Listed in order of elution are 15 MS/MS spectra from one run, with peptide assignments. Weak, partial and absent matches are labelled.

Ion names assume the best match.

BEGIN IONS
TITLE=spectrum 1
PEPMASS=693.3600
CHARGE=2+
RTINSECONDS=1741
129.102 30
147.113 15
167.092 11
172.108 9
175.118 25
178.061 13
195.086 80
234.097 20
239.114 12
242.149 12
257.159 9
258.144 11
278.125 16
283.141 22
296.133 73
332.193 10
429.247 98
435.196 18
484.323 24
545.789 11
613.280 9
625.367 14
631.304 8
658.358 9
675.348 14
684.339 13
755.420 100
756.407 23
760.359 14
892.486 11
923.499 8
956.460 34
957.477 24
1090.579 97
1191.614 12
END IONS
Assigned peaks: y1 (147.113), y3 (332.193), y4 (429.247), y6 (625.367), b6 (631.304), b9 (956.460), y1-H2O (129.102), y2-H2O (257.159), y2-NH3 (258.144), p-NH3²⁺ (684.339), PGQ internal (283.141)
Candidate: KGQESTEPVPGQK isolated at M+1 (prob. 90%) or GHTPTHPGALNQR (prob. 5%)
More than one peptide fits the precursor and some of the fragments.
Measured neutral mass: 1384.705 Da (M+1 peak)

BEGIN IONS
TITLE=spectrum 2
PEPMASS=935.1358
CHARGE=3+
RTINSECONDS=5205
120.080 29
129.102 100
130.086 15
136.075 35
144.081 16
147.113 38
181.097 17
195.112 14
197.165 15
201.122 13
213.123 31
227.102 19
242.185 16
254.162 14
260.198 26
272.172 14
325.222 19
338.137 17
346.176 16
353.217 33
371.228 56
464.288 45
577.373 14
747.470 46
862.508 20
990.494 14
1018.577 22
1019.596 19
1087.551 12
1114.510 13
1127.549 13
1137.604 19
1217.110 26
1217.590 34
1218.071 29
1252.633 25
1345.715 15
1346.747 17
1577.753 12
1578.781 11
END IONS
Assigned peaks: y1 (147.113), y2 (260.198), y4 (464.288), y5 (577.373), y7 (747.470), y8 (862.508), y11 (1137.604), y12 (1252.633), y15 (1577.753), y24²⁺ (1217.110), b2 (242.185), b3 (371.228), b11 (1127.549), y1-H2O (129.102), y1-NH3 (130.086), b3-H2O (353.217), VT internal (201.122), EP internal (227.102), F immonium (120.080)
Candidate: KIEPELDGSSAVTSHDSSTN[Deamidated]GLIGFIK (prob. 90%)
Mass error: -2.4 ppm | Measured neutral mass: 2802.386 Da

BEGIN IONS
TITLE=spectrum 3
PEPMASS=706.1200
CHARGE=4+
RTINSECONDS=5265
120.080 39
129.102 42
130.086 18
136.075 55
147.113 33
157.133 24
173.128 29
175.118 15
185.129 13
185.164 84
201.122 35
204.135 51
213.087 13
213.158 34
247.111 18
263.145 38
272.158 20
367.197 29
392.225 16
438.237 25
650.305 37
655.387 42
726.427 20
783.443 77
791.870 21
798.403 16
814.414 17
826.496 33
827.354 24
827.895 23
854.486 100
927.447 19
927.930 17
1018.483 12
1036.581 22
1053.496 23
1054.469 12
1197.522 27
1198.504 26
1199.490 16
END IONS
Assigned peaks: y1 (147.113), y2 (204.135), y3 (367.197), y4 (438.237), y6 (650.305), y10 (1053.496), y15²⁺ (791.870), y18²⁺ (927.447), b7 (655.387), b8 (726.427), b9 (783.443), b9²⁺ (392.225), b10 (854.486), y1-H2O (129.102), y1-NH3 (130.086), b12-H2O (1036.581), AL-CO internal (157.133), LS-CO internal (173.128), AL internal (185.129), LS internal (201.122), PD internal (213.087), ALS internal (272.158), F immonium (120.080), Y immonium (136.075)
Candidate: RLGALSGAGALSLATYGAHGAQFPDAYGK isolated at M+1 (prob. 90%)
Measured neutral mass: 2820.451 Da (M+1 peak)

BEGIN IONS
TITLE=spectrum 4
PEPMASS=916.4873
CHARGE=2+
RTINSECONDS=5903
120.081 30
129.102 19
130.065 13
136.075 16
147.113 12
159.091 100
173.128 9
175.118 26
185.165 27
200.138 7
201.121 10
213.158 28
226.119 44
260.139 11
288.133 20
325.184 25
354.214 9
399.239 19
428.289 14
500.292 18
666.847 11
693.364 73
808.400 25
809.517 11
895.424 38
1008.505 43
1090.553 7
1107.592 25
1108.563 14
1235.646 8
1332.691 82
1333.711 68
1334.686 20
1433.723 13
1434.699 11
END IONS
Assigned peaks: y1 (175.118), y6 (693.364), y7 (808.400), y8 (895.424), y9 (1008.505), y10 (1107.592), y11 (1235.646), y12 (1332.691), y12²⁺ (666.847), y13 (1433.723), b2 (213.158), b3 (399.239), b4 (500.292), y10-NH3 (1090.553), a2 (185.165), LS-CO internal (173.128), LS internal (201.121), PQ internal (226.119), WT-CO internal (260.139), WT internal (288.133), PQV internal (325.184), F immonium (120.081), W immonium (159.091)
Candidate: VLWTPQVLSN[Deamidated]GVQFSR (prob. 99%)
Mass error: -1.5 ppm | Measured neutral mass: 1830.960 Da

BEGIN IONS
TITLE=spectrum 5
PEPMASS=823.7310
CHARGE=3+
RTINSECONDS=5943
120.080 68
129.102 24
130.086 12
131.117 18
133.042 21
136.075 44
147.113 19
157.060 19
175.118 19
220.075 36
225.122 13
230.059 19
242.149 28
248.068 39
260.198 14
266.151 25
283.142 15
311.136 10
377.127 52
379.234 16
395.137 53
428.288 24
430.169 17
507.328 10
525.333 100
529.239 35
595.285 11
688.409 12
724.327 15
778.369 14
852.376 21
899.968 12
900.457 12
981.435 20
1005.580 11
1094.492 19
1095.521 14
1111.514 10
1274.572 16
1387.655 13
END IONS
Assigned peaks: y1 (147.113), y2 (260.198), y4 (428.288), y5 (525.333), y6 (688.409), y9 (1005.580), y16²⁺ (899.968), b2 (248.068), b3 (395.137), y1-H2O (129.102), y1-NH3 (130.086), b2-H2O (230.059), b3-H2O (377.127), a1 (133.042), a2 (220.075), PPA internal (266.151), PPAI internal (379.234), F immonium (120.080), Y immonium (136.075)
Candidate: C[Carbamidomethyl]SFYLADQNIDHGFLYPPAIK (prob. 90%)
Mass error: -5.0 ppm | Measured neutral mass: 2468.171 Da

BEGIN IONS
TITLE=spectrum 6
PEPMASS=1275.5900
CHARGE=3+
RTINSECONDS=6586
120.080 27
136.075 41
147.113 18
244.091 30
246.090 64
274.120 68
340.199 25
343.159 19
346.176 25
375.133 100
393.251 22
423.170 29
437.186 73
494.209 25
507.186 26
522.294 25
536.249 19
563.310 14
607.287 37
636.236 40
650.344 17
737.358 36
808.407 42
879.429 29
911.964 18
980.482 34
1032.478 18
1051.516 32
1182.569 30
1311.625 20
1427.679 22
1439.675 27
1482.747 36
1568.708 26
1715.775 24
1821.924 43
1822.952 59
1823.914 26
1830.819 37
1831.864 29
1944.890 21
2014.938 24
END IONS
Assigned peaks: y1 (147.113), y3 (393.251), y4 (522.294), y12 (1482.747), y15²⁺ (911.964), y24²⁺ (1427.679), b2 (246.090), b3 (375.133), b31-NH3²⁺ (1830.819), PFM[Oxidation]DE internal (636.236), F immonium (120.080), Y immonium (136.075)
Candidate: MNEVGFYEPFM[Oxidation]DEPSVIPN[Deamidated]KPYTEEELVEFVK isolated at M+1 (prob. 55%) or MNEVGFYEPFM[Oxidation]DEPSVIPNKPYTEEELVEFVK isolated at M+2 (prob. 20%)
A deamidated peptide is hard to tell from a heavier isotope of the unmodified one.
Measured neutral mass: 3823.748 Da (M+1 peak)

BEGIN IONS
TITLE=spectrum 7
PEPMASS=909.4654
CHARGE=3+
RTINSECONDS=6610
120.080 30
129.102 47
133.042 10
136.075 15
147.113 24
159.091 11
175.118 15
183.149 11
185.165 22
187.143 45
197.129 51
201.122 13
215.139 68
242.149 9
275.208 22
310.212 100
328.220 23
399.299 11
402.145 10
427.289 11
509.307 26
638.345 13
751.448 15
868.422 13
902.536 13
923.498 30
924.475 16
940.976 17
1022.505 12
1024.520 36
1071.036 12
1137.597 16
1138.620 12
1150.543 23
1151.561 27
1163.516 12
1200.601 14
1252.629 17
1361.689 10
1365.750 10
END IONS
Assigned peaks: y1 (147.113), y2 (275.208), y4 (509.307), y5 (638.345), y6 (751.448), y8 (923.498), y9 (1024.520), y10 (1137.597), y11 (1252.629), y12 (1365.750), y17²⁺ (940.976), y21²⁺ (1150.543), b2 (215.139), b3 (328.220), b4 (427.289), b13 (1361.689), y1-H2O (129.102), b2-H2O (197.129), b3-H2O (310.212), a2 (187.143), F immonium (120.080), C(cam) immonium (133.042)
Candidate: LTLVC[Carbamidomethyl]STAPGPLELDLTGDLESFKK with a sodium ion in place of a proton (+21.982 Da) (unlocalised) (prob. 90%)
Measured neutral mass: 2725.374 Da

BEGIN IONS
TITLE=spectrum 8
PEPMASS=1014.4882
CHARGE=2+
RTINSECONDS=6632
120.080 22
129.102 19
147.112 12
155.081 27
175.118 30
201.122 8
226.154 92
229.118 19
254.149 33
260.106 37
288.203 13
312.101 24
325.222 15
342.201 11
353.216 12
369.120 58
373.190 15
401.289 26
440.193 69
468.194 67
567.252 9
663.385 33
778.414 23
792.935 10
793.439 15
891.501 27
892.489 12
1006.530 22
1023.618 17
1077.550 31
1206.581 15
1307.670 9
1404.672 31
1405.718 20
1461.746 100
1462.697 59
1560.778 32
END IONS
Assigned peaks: y1 (175.118), y2 (288.203), y3 (401.289), y5 (663.385), y6 (778.414), y7 (891.501), y8 (1006.530), y9 (1077.550), y10 (1206.581), y11 (1307.670), y13 (1461.746), y14 (1560.778), b3 (312.101), b4 (369.120), b5 (468.194), b6 (567.252), PG internal (155.081), DI-CO internal (201.122), DI internal (229.118), PGV internal (254.149), DII internal (342.201), PGVV internal (353.216), F immonium (120.080)
Candidate: C[Pyro-carbamidomethyl]APGVVGPTEADIDFDIIR (prob. 70%)
Measured neutral mass: 2026.962 Da

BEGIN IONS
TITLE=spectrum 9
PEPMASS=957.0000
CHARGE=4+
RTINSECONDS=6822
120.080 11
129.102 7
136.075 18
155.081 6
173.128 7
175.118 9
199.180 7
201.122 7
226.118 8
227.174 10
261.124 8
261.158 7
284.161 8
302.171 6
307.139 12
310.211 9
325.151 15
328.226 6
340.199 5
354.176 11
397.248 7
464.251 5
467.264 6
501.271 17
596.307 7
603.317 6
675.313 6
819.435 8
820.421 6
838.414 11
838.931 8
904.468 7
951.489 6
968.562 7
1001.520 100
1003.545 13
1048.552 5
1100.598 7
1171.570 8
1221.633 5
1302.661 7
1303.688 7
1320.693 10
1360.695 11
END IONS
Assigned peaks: y1 (175.118), y8 (904.468), y9 (1001.520), y9²⁺ (501.271), y10 (1100.598), y12 (1360.695), y16²⁺ (838.414), y18²⁺ (951.489), b2 (227.174), b3 (328.226), b11 (1320.693), b3-H2O (310.211), b11-H2O (1302.661), a2 (199.180), PG internal (155.081), PQ internal (226.118), YP internal (261.124), LF internal (261.158), STL-H2O internal (284.161), STL internal (302.171), PQQ internal (354.176), F immonium (120.080), Y immonium (136.075)
Candidate: ILTFPQQLESYPGSTLFLLGGNSPYVPPSHHSAIR isolated at M+1 (prob. 90%)
Measured neutral mass: 3823.971 Da (M+1 peak)

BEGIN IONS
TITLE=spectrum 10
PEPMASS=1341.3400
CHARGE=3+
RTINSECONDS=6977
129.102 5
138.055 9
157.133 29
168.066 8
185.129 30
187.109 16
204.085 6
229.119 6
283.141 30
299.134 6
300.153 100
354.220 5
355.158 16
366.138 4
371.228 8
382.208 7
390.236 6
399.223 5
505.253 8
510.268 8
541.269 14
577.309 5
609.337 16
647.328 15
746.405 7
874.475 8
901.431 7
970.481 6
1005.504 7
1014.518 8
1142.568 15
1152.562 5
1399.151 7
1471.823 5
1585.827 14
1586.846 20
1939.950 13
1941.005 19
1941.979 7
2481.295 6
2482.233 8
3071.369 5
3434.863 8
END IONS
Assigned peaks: y3 (390.236), y4 (505.253), y6 (647.328), y7 (746.405), y9 (874.475), y10 (1005.504), y15 (1585.827), y18 (1939.950), y18²⁺ (970.481), b2 (185.129), b3 (300.153), b4 (399.223), y1-H2O (129.102), y3-NH3²⁺ (187.109), a2 (157.133), a4 (371.228), ID internal (229.119), PGQ internal (283.141), PSN internal (299.134), PEQ internal (355.158), VPGQ internal (382.208), PGQVQ internal (510.268), PGQVQV internal (609.337)
Candidate: AIDVPGQVQVYELQPSNLEPEQPLQEIMGAVAADKDK isolated at M+2 (prob. 35%) or AIDVPGQVQVYELQPSN[Deamidated]LEPEQPLQEIMGAVAADKDK isolated at M+1 (prob. 30%) or AIDVPGQVQ[Deamidated]VYELQPSNLEPEQPLQEIMGAVAADKDK isolated at M+1 (prob. 10%) or AIDVPGQ[Deamidated]VQVYELQPSNLEPEQPLQEIMGAVAADKDK isolated at M+1 (prob. 5%)
A deamidated peptide is hard to tell from a heavier isotope of the unmodified one.
Measured neutral mass: 4020.998 Da (M+2 peak)

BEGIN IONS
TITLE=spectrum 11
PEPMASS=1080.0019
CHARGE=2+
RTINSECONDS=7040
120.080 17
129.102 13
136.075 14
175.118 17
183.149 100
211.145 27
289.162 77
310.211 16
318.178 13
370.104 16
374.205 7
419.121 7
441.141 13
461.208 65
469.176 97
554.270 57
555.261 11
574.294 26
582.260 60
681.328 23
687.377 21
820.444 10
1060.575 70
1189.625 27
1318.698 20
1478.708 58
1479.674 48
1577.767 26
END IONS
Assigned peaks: y1 (175.118), y2 (289.162), y4 (461.208), y5 (574.294), y6 (687.377), y9 (1060.575), y10 (1189.625), y12 (1478.708), y13 (1577.767), b4 (469.176), b5 (582.260), b6 (681.328), PI-CO internal (183.149), PI internal (211.145), PIV internal (310.211), PYL internal (374.205), C[Carbamidomethyl]EE internal (419.121), Y immonium (136.075)
Candidate: C[Pyro-carbamidomethyl]IDPIVC[Carbamidomethyl]EEPYLLIGDNR (prob. 70%)
Measured neutral mass: 2157.989 Da

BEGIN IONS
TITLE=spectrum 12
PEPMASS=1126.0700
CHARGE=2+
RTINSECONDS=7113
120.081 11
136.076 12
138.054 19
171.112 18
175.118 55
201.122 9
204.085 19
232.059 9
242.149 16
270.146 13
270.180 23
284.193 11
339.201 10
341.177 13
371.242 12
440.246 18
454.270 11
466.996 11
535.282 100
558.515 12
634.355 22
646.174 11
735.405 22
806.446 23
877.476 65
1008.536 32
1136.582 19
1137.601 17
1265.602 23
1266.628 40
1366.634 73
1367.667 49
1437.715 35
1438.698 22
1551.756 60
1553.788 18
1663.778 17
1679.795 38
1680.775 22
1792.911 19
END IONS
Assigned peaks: y1 (175.118), y5 (535.282), y6 (634.355), y7 (735.405), y8 (806.446), y9 (877.476), y11 (1136.582), y12 (1265.602), y14 (1437.715), y15 (1551.756), y16 (1679.795), y17 (1792.911), b2 (171.112), b3 (270.180), b4-H2O (339.201), b5-H2O (440.246), TV internal (201.122), LQ internal (242.149)
Candidate: GLVSTLQNATEQMAATVSSSVR isolated at M+1 (prob. 98%)
Measured neutral mass: 2250.125 Da (M+1 peak)

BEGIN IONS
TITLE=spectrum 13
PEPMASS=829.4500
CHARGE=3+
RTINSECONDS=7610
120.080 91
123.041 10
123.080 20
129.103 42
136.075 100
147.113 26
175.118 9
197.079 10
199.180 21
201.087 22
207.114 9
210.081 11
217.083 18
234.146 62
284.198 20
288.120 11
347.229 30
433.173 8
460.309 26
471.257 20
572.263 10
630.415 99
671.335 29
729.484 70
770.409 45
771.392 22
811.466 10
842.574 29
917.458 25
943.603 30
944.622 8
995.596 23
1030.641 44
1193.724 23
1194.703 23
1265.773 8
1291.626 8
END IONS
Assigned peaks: y1 (147.113), y2 (234.146), y3 (347.229), y4 (460.309), y6 (630.415), y7 (729.484), y8 (842.574), y9 (943.603), y10 (1030.641), y11 (1193.724), b2 (201.087), b5 (572.263), b6 (671.335), b7 (770.409), b8 (917.458), b12 (1291.626), y1-H2O (129.103), SE internal (217.083), GLL internal (284.198), SEA internal (288.120), KQDV internal (471.257), F immonium (120.080), Y immonium (136.075)
Candidate: AEKQDVVFSSEAYSTLVGLLLSK isolated at M+2 (prob. 99%)
Measured neutral mass: 2485.328 Da (M+2 peak)

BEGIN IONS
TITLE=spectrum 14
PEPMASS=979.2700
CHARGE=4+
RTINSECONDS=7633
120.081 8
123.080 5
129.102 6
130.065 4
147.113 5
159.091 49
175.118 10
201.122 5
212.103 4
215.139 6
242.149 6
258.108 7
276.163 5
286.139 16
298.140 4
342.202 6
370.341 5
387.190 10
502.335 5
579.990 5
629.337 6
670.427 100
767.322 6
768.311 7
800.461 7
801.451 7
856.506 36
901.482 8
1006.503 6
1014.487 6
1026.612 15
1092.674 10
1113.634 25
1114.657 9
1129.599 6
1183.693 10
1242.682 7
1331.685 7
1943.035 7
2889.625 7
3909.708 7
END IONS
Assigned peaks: y1 (175.118), y2 (276.163), y4 (502.335), y6 (670.427), y7 (856.506), y9 (1026.612), y10 (1113.634), b3 (286.139), b4 (387.190), IS internal (201.122), IT internal (215.139), QL internal (242.149), EQ internal (258.108), W immonium (159.091)
Candidate: GDITSTEQLAQEMLIISHHPSLVAVQSGLWPALLTR isolated at M+2 (prob. 40%) or GDITSTEQLAQEMLIISHHPSLVAVQ[Deamidated]SGLWPALLTR isolated at M+1 (prob. 40%)
A deamidated peptide is hard to tell from a heavier isotope of the unmodified one.
Measured neutral mass: 3913.051 Da (M+2 peak)

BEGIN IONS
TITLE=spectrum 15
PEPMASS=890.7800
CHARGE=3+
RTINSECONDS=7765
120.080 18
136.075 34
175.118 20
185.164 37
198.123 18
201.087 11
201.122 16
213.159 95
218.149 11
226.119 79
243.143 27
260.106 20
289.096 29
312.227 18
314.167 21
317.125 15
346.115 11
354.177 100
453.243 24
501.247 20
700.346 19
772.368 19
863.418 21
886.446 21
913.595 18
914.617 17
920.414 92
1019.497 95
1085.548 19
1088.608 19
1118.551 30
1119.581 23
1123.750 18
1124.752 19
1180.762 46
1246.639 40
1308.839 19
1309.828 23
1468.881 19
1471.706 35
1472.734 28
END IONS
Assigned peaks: y1 (175.118), y5 (700.346), y6 (863.418), y7 (920.414), y8 (1019.497), y9 (1118.551), y10 (1246.639), y12 (1471.706), b2 (201.087), b3 (314.167), b7 (772.368), b10 (1085.548), y8-H2O²⁺ (501.247), PQQ internal (354.177), PQQV internal (453.243), F immonium (120.080), Y immonium (136.075)
Candidate: EALAQC[Carbamidomethyl]VLAEIPQQVVGYFNTYR isolated at M+1 (prob. 65%) or EALAQC[Carbamidomethyl]VLAEIPQ[Deamidated]QVVGYFNTYR (prob. 25%) or EALAQC[Carbamidomethyl]VLAEIPQQ[Deamidated]VVGYFNTYR (prob. 10%)
A deamidated peptide is hard to tell from a heavier isotope of the unmodified one.
Measured neutral mass: 2669.318 Da (M+1 peak)

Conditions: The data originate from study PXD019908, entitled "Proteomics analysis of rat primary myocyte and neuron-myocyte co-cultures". Species sampled: Rattus norvegicus. The study asks how sympathetic neurons affect cardiomyocyte network dynamics and conduction, using neonatal rat cardiomyocyte monocultures and sympathetic stellate neuron–cardiomyocyte co-cultures. Label-free proteomics compared co-cultures with myocyte monocultures. Only the co-culture runs are in this set. Proteins were cut into peptides with trypsin. What were the spectra measured on? Q Exactive.